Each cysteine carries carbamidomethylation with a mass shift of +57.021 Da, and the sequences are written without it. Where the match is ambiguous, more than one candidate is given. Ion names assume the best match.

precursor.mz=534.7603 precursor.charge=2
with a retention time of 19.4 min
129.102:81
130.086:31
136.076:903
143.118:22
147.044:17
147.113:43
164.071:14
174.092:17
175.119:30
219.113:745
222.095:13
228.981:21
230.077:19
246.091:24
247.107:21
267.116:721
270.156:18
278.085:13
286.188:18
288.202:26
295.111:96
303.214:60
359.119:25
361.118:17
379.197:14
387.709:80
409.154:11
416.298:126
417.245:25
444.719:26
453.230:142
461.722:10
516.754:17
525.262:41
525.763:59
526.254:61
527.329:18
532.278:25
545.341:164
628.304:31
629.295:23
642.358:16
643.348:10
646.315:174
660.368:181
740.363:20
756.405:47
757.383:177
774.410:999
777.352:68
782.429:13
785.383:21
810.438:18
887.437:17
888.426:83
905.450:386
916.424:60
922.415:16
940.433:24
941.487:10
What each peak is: {"y1": 147.11, "y2": 303.21, "y3": 416.30, "y4": 545.34, "y5": 660.37, "y6": 774.41, "y6++": 387.71, "y7": 905.45, "y7++": 453.23, "b2": 295.11, "b3": 409.15, "b7": 922.42, "y1-H2O": 129.10, "y1-NH3": 130.09, "y2-NH3": 286.19, "y4-H2O": 527.33, "y5-H2O": 642.36, "y6-H2O": 756.41, "y6-NH3": 757.38, "y6-NH3++": 379.20, "y7-H2O": 887.44, "y7-NH3": 888.43, "y7-NH3++": 444.72, "a2": 267.12, "internal ND": 230.08, "internal MN": 246.09, "internal NDE": 359.12, "internal MND": 361.12, "imm(Y)": 136.08}
Peptide call: YMNDEIRK
Conf.: 99%
Molecular formula: C45H73N13O15S
Theoretical neutral mass: 1067.5070 Da
Precursor mass error: -0.9 ppm
Intensity explained: 73%
Neutral mass: 1067.506 Da

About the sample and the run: Experimental condition: organism: Metallosphaera javensis; material: whole cells; treatment: none (host monoculture). Cleaved with trypsin. MS instrument: Orbitrap Exploris 480 | fragmentation: HCD.